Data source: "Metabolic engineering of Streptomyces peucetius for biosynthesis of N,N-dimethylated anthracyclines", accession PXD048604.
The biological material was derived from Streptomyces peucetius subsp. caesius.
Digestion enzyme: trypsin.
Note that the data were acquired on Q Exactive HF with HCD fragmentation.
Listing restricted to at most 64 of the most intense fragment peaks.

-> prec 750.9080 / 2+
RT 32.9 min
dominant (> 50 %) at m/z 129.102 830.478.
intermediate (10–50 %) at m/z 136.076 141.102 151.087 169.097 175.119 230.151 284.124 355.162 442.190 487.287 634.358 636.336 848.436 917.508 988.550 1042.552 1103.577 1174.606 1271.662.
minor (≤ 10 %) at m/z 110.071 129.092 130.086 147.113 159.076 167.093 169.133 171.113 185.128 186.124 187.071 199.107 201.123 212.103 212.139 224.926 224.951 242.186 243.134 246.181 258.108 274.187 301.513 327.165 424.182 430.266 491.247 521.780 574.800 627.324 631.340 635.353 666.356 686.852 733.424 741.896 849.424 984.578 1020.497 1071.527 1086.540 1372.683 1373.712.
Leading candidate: KTPADASPVFGPSVK - 99%
PTMs: none
Calculated mass: 1499.7984 Da
Cleavages seen: 13 of 14
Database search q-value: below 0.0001
Peak assignments:
| m/z | ion |
|---|---|
| 129.102 | y1-H2O |
| 830.478 | y8 |
| 1271.662 | y13 |
| 636.336 | y13^2+ |
| 284.124 | internal PAD |
| 1103.577 | y11 |
| 917.508 | y9 |
| 1174.606 | y12 |
| 141.102 | internal PA-CO |
| 169.097 | internal PA |
| 634.358 | y6 |
| 988.550 | y10 |
| 487.287 | y5 |
| 442.190 | internal PADAS |
| 355.162 | internal PADA |
| 230.151 | b2 |
| 430.266 | y4 |
| 212.139 | b2-H2O |
| 627.324 | y13-H2O^2+ |
| 147.113 | y1 |
| 187.071 | internal AD |
| 741.896 | prec-H2O^2+ |
| 130.086 | y1-NH3 |
| 686.852 | y14^2+ |
| 246.181 | y2 |
| 171.113 | internal TP-CO |
| 733.424 | y7 |
| 258.108 | internal ADA |
| 159.076 | internal AS |
| 199.107 | internal TP |
| 327.165 | b7-H2O^2+ |
| 1086.540 | y11-NH3 |